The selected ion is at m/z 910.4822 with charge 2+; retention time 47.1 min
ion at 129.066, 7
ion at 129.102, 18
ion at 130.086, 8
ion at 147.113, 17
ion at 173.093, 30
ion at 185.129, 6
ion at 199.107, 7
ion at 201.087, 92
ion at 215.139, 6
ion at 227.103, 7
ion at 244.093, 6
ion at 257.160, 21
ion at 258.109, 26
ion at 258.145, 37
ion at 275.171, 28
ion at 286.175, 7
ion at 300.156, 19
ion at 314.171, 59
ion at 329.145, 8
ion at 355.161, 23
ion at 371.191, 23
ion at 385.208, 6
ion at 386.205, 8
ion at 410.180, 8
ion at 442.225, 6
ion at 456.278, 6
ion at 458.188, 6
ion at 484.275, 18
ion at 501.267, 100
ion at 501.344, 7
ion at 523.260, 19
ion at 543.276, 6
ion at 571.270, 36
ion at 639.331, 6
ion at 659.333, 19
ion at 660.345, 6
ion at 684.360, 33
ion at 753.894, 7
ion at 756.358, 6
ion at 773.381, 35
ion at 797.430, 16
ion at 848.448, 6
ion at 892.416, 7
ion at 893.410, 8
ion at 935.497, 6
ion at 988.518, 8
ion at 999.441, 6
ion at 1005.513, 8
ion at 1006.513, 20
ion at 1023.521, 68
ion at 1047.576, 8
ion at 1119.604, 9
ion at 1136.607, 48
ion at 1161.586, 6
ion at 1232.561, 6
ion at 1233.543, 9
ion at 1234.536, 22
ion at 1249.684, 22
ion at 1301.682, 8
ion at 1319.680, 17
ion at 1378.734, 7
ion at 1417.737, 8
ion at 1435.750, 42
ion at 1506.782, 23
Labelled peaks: 129.066 [int. AG], 129.102 [y1-H2O], 130.086 [y1-NH3], 147.113 [y1], 173.093 [a2], 185.129 [int. IA], 199.107 [int. TP], 201.087 [b2], 227.103 [int. PE], 257.160 [y2-H2O], 258.109 [int. EQ], 258.145 [y2-NH3], 275.171 [y2], 286.175 [a3], 300.156 [int. GEL], 314.171 [b3], 355.161 [int. PEQ], 371.191 [int. EIAG], 385.208 [b4], 386.205 [y3-H2O], 410.180 [int. HNGT], 442.225 [b5], 501.267 [y4], 543.276 [a6], 571.270 [b6], 659.333 [y6], 660.345 [b13^2], 684.360 [b7], 753.894 [y14^2], 756.358 [y7-NH3], 773.381 [y7], 797.430 [b8], 892.416 [y8-H2O], 893.410 [y8-NH3], 1005.513 [y9-H2O], 1006.513 [y9-NH3], 1023.521 [y9], 1047.576 [b10], 1136.607 [y10], 1249.684 [y11], 1301.682 [b13-H2O], 1319.680 [b13], 1378.734 [y12], 1417.737 [y13-H2O], 1435.750 [y13], 1506.782 [y14]
Peptide candidates:
1) AEIAGELILHNGTPEQK, probability 99%
Modified residues: none | Elemental formula: C79H130N22O27 | Calculated mass: 1818.9476 Da | Precursor error: +1.2 ppm | Explained intensity: 86% | Backbone bonds with an ion: 12 of 16 | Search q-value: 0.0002 | Order not shown by the fragments: A1-E2, L9-H10, G12-T13, P14-E15

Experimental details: Organism: Hyphomicrobium sp. MC8b. Protease for the digest: trypsin. MS/MS acquired on Q Exactive HF.